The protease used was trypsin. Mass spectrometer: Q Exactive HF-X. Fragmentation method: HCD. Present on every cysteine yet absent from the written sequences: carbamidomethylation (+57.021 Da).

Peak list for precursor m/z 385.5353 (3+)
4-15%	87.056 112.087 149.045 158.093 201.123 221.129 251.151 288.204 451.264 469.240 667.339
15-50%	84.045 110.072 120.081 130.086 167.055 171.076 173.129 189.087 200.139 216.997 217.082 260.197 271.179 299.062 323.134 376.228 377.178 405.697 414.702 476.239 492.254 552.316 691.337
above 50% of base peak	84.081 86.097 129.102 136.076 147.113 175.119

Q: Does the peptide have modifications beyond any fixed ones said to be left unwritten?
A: No modifications to list.

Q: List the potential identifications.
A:
1. VNLHSQVSDR: 0.99

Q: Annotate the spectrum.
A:
y1 +R	175.119
y3 +SD	377.178
y6 +SQV	691.337
y7^2 +H	414.702
y1-NH3	158.093
y7-H2O^2	405.697
imm. Q-NH3	84.045
imm. L/I	86.097
imm. N	87.056
imm. H	110.072
imm. R-NH3	112.087

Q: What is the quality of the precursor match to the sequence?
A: The expected m/z is 385.5353, making the error +0.1 ppm.